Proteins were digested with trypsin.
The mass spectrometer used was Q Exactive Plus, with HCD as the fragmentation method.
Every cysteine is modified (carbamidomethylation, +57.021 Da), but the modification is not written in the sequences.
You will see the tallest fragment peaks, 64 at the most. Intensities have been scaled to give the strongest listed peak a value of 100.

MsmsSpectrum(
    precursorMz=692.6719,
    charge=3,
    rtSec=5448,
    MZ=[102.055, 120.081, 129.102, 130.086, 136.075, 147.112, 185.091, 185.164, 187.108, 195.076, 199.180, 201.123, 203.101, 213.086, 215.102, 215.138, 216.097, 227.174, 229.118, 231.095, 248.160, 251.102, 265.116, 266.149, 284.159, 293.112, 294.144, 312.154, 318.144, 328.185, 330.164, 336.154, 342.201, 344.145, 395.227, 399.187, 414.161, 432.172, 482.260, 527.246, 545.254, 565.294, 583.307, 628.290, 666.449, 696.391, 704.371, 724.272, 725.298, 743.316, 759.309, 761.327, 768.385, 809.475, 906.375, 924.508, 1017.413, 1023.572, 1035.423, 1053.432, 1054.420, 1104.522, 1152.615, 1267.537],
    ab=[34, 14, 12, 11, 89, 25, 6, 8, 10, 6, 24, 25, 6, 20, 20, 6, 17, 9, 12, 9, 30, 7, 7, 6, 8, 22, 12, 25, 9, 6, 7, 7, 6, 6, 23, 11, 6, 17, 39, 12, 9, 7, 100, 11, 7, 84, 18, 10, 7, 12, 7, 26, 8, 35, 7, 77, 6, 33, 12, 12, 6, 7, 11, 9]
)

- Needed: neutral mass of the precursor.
  From (m/z − 1.00728) × 3 we get 2074.994 Da.

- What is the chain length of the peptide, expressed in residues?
  18 residues long.

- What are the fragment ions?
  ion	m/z
y1 +K	147.11
y2 +T	248.16
y3 +F	395.23
y4 +S	482.26
y5 +T	583.31
y6 +I	696.39
y7 +L	809.48
y8 +D	924.51
y9 +V	1023.57
y10 +E	1152.62
b2 +ET	231.10
b3 +V	330.16
b5 +SQ	545.25
b7 +TD	761.33
b9 +YE	1053.43
b11 +VD	1267.54
y1-H2O	129.10
y1-NH3	130.09
y5-H2O	565.29
b2-H2O	213.09
b3-H2O	312.15
b4-H2O	399.19
b5-H2O	527.25
b6-H2O	628.29
b7-H2O	743.32
b8-H2O	906.38
b9-H2O	1035.42
a1	102.06
a2	203.10
VS internal	187.11
LI-CO internal	199.18
TV internal	201.12
VD internal	215.10
IT internal	215.14
SQ internal	216.10
LI internal	227.17
EV internal	229.12
YE-CO internal	265.12
YE internal	293.11
TSF-H2O internal	318.14
VDL internal	328.19
TSF internal	336.15
DLI internal	342.20
EVD internal	344.15
SQTD internal	432.17
Imm-F	120.08
Imm-Y	136.08

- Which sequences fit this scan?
  1) ETVSQTDYEVDLITSFTK	high

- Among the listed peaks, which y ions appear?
  y1, y2, y3, y4, y5, y6, y7, y8, y9 and y10.

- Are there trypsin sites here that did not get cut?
  None.

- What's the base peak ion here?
  m/z 583.307 represents y5, namely the last 5 residues (TSFTK), charge 1+.